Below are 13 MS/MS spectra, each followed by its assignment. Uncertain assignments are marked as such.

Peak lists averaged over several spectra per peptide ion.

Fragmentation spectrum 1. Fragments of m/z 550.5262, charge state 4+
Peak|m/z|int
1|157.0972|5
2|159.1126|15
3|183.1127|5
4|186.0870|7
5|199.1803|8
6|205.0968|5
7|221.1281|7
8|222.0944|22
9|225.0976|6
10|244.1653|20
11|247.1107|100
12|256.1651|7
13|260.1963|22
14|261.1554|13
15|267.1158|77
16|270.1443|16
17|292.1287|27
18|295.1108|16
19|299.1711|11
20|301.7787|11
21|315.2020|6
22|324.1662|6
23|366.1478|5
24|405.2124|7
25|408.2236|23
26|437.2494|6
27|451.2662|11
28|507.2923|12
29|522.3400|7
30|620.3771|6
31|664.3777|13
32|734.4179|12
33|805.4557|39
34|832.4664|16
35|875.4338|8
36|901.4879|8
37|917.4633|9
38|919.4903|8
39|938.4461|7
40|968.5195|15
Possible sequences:
* VGVLQGTTQETFGNEHWAPK, probable, 90%
Assignments: {"y2": 244.1653, "b3": 256.1651, "y8": 938.4461, "y3": 315.2020, "b2": 157.0972}

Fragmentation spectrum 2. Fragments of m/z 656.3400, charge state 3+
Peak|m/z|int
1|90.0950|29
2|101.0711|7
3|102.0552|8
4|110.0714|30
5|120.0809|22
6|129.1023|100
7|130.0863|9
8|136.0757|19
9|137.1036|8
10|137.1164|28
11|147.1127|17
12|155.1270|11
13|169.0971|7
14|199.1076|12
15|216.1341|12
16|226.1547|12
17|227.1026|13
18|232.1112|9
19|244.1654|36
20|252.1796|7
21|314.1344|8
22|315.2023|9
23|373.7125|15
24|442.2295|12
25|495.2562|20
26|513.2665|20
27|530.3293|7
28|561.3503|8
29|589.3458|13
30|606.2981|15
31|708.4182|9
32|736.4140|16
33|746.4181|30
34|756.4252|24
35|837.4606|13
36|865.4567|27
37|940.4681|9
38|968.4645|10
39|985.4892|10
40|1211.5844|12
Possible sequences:
* VGRELFYCKDEPSKPAK, probable, 85%
Assignments: {"a2": 129.1023, "b7": 865.4567, "y7": 756.4252, "immonium F": 120.0809, "immonium Y": 136.0757, "y1": 147.1127, "b10²⁺": 606.2981, "a7": 837.4606, "internal EP": 227.1026, "b10": 1211.5844, "internal EPSK": 442.2295, "internal KP": 226.1547, "internal SK": 216.1341, "internal EP-CO": 199.1076, "b8": 968.4645, "internal CK": 232.1112, "y3": 315.2023, "a8": 940.4681, "y1-NH3": 130.0863, "immonium E": 102.0552, "internal EPS": 314.1344, "y5": 530.3293, "internal PA": 169.0971}

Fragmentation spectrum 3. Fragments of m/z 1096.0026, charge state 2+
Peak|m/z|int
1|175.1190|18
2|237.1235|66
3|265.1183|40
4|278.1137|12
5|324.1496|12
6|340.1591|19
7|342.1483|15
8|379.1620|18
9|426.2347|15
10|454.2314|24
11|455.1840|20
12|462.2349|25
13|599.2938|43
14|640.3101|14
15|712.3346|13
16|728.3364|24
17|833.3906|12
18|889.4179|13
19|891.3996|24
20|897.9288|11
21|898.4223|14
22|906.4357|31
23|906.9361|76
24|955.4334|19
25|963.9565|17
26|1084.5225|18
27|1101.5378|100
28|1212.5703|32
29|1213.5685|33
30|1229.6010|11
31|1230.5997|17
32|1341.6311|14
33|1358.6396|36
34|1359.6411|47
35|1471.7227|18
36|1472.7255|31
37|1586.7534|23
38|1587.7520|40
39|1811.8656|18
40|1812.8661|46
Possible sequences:
* TYN[Deamidated]PQDIEQPLYEHWEK, likely, 80%
* TYNPQ[Deamidated]DIEQPLYEHWEK, unlikely, 20%
Assignments for the leading candidate: {"y8": 1101.5378, "a2": 237.1235, "y10 iso1": 1359.6411, "y4": 599.2938, "b2": 265.1183, "y12 iso1": 1587.7520, "y10": 1358.6396, "y9-NH3 iso1": 1213.5685, "y9-NH3": 1212.5703, "y11 iso1": 1472.7255, "y14²⁺": 906.4357, "y3": 462.2349, "internal PQDI": 454.2314, "y6": 891.3996, "y5": 728.3364, "y12": 1586.7534, "y15-NH3²⁺": 955.4334, "y11": 1471.7227, "y14": 1811.8656, "y15²⁺": 963.9565, "y9 iso1": 1230.5997, "internal PLYEH": 640.3101, "y14-NH3²⁺ iso1": 898.4223, "internal HW": 324.1496, "y9": 1229.6010, "y14-NH3²⁺": 897.9288}

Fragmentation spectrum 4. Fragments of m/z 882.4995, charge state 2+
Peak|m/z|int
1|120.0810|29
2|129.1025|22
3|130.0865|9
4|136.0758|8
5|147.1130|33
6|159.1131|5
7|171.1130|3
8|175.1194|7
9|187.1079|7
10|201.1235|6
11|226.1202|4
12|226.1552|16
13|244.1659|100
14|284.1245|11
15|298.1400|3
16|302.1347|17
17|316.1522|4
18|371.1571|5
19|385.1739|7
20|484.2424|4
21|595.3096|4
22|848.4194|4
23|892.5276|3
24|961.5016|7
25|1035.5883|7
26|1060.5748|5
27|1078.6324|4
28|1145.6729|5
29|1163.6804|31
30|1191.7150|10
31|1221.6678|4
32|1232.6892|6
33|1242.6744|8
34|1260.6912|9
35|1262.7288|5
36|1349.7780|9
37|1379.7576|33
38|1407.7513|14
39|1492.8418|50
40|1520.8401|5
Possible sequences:
* VSDLSVPQLVLSFIPK with a sodium ion in place of a proton (+21.982 Da); the site is not settled, confident, 99%
Assignments: {"y2": 244.1659, "a14": 1492.8418, "a13": 1379.7576, "y1": 147.1130, "immonium F": 120.0810, "y1-H2O": 129.1025, "y2-H2O": 226.1552, "b13": 1407.7513, "b12": 1260.6912, "y1-NH3": 130.0865, "b12-H2O": 1242.6744, "b2": 187.1079, "b9": 961.5016, "a12": 1232.6892, "internal LS": 201.1235, "a2": 159.1131, "b10": 1060.5748, "b14": 1520.8401, "b8": 848.4194, "internal PQ": 226.1202}

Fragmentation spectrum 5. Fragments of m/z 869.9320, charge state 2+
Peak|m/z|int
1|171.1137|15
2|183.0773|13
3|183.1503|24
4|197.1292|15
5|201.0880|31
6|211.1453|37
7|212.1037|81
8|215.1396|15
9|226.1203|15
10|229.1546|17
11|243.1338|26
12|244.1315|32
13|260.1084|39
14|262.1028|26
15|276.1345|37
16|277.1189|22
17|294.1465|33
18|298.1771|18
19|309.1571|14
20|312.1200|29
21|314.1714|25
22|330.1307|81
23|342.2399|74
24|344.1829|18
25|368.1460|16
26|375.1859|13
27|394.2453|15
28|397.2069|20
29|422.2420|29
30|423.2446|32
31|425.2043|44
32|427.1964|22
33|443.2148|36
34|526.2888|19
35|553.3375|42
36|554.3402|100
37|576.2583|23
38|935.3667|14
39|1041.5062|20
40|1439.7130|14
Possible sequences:
* VAEPTSIMVETFGTEK, probable, 90%
Assignments: {"y9": 1041.5062, "b4": 397.2069, "b2": 171.1137, "y13": 1439.7130}

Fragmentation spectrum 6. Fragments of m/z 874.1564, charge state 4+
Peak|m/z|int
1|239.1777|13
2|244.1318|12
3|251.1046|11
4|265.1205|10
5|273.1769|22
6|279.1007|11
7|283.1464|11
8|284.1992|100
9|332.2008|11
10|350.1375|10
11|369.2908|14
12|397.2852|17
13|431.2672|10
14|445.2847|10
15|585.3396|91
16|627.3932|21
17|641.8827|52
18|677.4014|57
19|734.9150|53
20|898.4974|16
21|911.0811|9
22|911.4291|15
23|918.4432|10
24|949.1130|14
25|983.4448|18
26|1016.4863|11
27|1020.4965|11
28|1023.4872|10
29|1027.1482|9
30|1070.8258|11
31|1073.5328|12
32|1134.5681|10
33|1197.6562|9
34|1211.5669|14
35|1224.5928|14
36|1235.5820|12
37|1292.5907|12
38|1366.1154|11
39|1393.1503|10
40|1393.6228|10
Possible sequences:
* VALFGC[Carbamidomethyl]GDQEDYAEYFC[Carbamidomethyl]DALGTIRDIIEPR, probable, 90%
Assignments: {"b3": 284.1992, "y10²⁺": 585.3396, "y12²⁺": 677.4014, "y13²⁺": 734.9150, "y11²⁺": 641.8827, "y5": 627.3932, "internal ALF": 332.2008, "internal DY": 279.1007, "y27³⁺": 1070.8258, "internal DY-CO": 251.1046, "b4": 431.2672, "internal DYA": 350.1375}

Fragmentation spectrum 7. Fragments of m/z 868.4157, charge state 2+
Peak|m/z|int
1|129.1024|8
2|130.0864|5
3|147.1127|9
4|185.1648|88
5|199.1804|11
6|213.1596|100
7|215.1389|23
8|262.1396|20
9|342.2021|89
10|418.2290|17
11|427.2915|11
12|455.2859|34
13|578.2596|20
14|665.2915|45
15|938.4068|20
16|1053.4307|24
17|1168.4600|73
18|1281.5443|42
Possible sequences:
* VLELIDDC[Carbamidomethyl]ISC[Carbamidomethyl]GVDK, confident, 99%
Assignments: {"b2": 213.1596, "b3": 342.2021, "a2": 185.1648, "y10": 1168.4600, "y6": 665.2915, "y11": 1281.5443, "b4": 455.2859, "y9": 1053.4307, "y8": 938.4068, "y5": 578.2596, "y2": 262.1396, "y4": 418.2290, "a4": 427.2915, "y1": 147.1127, "y1-H2O": 129.1024, "y1-NH3": 130.0864}

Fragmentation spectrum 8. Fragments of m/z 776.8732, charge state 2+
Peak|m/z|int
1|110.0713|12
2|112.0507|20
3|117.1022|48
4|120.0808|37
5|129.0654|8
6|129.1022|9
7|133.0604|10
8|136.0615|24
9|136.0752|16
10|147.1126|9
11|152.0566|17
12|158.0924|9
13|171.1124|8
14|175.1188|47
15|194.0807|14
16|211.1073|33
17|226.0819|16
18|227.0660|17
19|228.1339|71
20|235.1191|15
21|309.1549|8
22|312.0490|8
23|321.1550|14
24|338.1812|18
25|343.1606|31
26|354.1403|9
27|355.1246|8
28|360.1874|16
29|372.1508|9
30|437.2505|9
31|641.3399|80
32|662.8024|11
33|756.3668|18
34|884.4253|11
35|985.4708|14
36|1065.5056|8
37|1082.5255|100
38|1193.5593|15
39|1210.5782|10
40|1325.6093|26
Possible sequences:
* VQDQPTQDGFVYR, confident, 99%
Assignments: {"y9": 1082.5255, "y5": 641.3399, "b2": 228.1339, "y1": 175.1188, "immonium F": 120.0808, "b2-NH3": 211.1073, "b3": 343.1606, "y11": 1325.6093, "y2": 338.1812, "y6": 756.3668, "immonium Y": 136.0752, "y10-NH3": 1193.5593, "y8": 985.4708, "y2-NH3": 321.1550, "y7": 884.4253, "y10": 1210.5782, "y1-NH3": 158.0924, "y3": 437.2505, "internal QDQ": 372.1508, "y9-NH3": 1065.5056}

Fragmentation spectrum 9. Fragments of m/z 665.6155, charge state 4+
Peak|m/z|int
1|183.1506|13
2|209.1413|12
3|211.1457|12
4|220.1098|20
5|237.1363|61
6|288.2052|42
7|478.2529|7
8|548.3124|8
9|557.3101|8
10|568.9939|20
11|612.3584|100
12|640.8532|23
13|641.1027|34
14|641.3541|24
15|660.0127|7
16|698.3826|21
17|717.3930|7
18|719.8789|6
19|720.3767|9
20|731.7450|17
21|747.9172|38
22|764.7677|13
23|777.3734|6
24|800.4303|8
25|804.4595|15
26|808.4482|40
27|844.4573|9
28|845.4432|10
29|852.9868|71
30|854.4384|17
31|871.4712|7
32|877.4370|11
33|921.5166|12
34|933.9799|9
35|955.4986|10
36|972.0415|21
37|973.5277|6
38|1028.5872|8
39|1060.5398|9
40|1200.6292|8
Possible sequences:
* VHMVHITHPLVGDPVYGGRPRPPK, probable, 90%
Assignments: {"y11²⁺": 612.3584, "y16²⁺": 852.9868, "b2": 237.1363, "y22³⁺": 808.4482, "y14²⁺": 747.9172, "y23⁴⁺ iso1": 641.1027, "y23⁴⁺ iso2": 641.3541, "y23⁴⁺": 640.8532, "y13²⁺": 698.3826, "y18²⁺": 972.0415, "y16³⁺": 568.9939, "y20³⁺": 731.7450, "y15²⁺": 804.4595, "y21³⁺": 764.7677, "internal PL-CO": 183.1506, "internal PL": 211.1457, "a2": 209.1413, "y17²⁺": 921.5166, "b8": 955.4986, "b7-H2O": 800.4303, "y19²⁺": 1028.5872, "b8²⁺": 478.2529, "b6": 717.3930}

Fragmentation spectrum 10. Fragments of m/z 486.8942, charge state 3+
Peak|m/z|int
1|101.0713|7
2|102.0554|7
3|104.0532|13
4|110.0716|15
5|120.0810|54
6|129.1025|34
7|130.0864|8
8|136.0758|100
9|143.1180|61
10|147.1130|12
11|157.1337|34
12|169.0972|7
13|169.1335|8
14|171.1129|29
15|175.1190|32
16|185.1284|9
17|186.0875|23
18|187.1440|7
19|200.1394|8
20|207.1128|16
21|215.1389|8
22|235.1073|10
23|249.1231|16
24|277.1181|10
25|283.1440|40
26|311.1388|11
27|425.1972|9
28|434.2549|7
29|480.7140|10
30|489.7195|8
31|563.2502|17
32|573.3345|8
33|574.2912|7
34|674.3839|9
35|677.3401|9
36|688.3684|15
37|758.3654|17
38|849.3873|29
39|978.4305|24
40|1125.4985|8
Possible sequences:
* VAYFEGDNEMKR, confident, 99%
Assignments: {"immonium Y": 136.0758, "a2": 143.1180, "immonium F": 120.0810, "internal YF-CO": 283.1440, "y1": 175.1190, "b2": 171.1129, "y7": 849.3873, "y8": 978.4305, "y9²⁺": 563.2502, "internal AY-CO": 207.1128, "internal FE-CO": 249.1231, "immonium M": 104.0532, "internal YF": 311.1388, "internal FE": 277.1181, "internal AY": 235.1073, "y8-H2O²⁺": 480.7140, "y5": 677.3401, "y7²⁺": 425.1972, "y8²⁺": 489.7195, "y9": 1125.4985, "immonium E": 102.0554, "y3": 434.2549}

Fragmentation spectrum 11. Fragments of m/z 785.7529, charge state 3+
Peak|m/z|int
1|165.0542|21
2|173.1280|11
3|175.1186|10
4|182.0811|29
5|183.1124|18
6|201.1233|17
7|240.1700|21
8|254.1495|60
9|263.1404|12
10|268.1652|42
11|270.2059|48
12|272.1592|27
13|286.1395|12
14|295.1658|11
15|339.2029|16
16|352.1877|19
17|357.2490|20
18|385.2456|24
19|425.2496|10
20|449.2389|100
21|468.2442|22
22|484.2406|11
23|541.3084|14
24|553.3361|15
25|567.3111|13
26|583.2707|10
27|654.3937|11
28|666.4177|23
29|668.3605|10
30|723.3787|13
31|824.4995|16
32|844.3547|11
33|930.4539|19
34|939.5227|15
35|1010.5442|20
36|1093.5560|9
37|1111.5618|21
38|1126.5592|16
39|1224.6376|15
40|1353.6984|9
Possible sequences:
* VTALPAIADDSGLAVDVLGGAPGIY, probable, 90%
Assignments: {"y4": 449.2389, "b3-H2O": 254.1495, "internal PGI": 268.1652, "y1": 182.0811, "b3": 272.1592, "b4": 385.2456, "b7": 666.4177, "internal PAIAD": 468.2442, "b12": 1111.5618, "a4": 357.2490, "y3": 352.1877, "b2-H2O": 183.1124, "b2": 201.1233, "internal APGI": 339.2029, "b6": 553.3361, "b13": 1224.6376, "internal AVD": 286.1395, "y2": 295.1658, "a2": 173.1280, "internal PAIADD": 583.2707, "b12-H2O": 1093.5560}

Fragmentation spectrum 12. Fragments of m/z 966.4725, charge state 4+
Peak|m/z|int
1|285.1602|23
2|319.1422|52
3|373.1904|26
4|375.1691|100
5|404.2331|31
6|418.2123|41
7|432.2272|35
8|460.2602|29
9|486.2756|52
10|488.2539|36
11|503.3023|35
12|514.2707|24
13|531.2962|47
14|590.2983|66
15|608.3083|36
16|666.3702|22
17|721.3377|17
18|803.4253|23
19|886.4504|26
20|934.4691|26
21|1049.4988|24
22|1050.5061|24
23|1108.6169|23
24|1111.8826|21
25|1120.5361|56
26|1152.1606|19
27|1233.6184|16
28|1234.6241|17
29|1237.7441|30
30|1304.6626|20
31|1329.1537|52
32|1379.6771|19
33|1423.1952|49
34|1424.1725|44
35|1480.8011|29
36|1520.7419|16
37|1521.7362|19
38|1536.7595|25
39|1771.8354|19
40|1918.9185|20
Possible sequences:
* VFGNLPYN[Deamidated]ISTPLMFHLFSYTDAIADMHFMLQK, probable, 90%
Assignments: {"y9": 1120.5361, "internal FGN": 319.1422, "b5": 531.2962, "b4": 418.2123, "internal NLPY": 488.2539, "y10-H2O²⁺": 608.3083, "internal FGNL": 432.2272, "a5": 503.3023, "internal MLQ": 373.1904, "y7": 934.4691, "y26²⁺": 1536.7595, "y8 iso1": 1050.5061, "b5-NH3": 514.2707, "y8": 1049.4988, "internal GNL": 285.1602, "y6": 803.4253, "y5": 666.3702, "b12": 1304.6626, "b27-H2O²⁺": 1521.7362, "y10 iso1": 1234.6241, "y13": 1520.7419, "y10": 1233.6184}

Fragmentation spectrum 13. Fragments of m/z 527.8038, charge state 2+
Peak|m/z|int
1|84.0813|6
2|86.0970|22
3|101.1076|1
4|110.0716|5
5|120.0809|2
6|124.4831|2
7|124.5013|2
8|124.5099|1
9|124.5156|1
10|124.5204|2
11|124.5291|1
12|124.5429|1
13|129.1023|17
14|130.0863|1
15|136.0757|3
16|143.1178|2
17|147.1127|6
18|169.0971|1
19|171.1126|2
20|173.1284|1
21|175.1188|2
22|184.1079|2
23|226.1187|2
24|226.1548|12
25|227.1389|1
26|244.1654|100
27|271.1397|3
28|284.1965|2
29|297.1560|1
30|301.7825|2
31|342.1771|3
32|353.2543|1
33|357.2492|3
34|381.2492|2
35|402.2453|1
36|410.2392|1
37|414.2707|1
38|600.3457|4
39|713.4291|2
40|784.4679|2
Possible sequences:
* VTGPAQVIGGR, possible, 60%
Assignments: {"immonium L/I": 86.0970, "y1": 175.1188, "a2": 173.1284, "y4": 402.2453}

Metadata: The sample was sourced from Escherichia coli. MS2 fragmentation method: HCD.